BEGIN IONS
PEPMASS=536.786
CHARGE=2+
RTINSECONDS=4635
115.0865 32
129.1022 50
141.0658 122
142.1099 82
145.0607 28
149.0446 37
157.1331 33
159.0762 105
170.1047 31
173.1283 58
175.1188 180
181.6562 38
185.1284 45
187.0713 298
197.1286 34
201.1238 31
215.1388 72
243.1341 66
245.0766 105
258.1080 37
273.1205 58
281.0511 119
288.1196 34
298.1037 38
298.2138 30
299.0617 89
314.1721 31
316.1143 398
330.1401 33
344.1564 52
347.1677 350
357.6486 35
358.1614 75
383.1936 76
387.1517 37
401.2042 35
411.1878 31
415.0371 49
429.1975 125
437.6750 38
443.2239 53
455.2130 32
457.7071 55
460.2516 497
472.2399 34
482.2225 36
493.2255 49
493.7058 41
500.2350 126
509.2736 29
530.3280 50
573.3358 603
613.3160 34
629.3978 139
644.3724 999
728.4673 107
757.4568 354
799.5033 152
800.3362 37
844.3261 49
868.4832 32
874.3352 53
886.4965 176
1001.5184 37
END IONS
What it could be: {"ADELAILGDR": "possible", "ADELALLGDR": "possible"}
Ions assigned under the best match:
y(1) +R: 175.1188
y(3) +GD: 347.1677
y(4) +L: 460.2516
y(5) +I: 573.3358
y(6) +A: 644.3724
y(7) +L: 757.4568
y(8) +E: 886.4965
y(9) +D: 1001.5184
b(2) +AD: 187.0713
b(3) +E: 316.1143
b(4) +L: 429.1975
b(5) +A: 500.2350
b(6) +I: 613.3160
y(2)-NH3: 273.1205
y(3)-NH3: 330.1401
y(4)-NH3: 443.2239
y(8)-H2O: 868.4832
b(3)-H2O: 298.1037
b(4)-H2O: 411.1878
b(5)-H2O: 482.2225
a(2): 159.0762
a(3): 288.1196
a(4): 401.2042
a(5): 472.2399
internal LA-CO: 157.1331
internal LA: 185.1284
internal EL-CO: 215.1388
internal EL: 243.1341
internal DE: 245.0766
internal LAI: 298.2138
internal ELA: 314.1721
internal DEL: 358.1614
Likely also present: SGQAVVELLR (2+, m/z 536.31): b(2) 145.0607, b(4) 344.1564, y(4) 530.3280, y(5) 629.3978, y(6) 728.4673, y(7) 799.5033

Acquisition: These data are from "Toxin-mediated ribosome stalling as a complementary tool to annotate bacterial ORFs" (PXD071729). The sample is from Mycobacterium tuberculosis H37Rv. Peptides were produced with trypsin as the protease. Data acquired on Orbitrap Eclipse.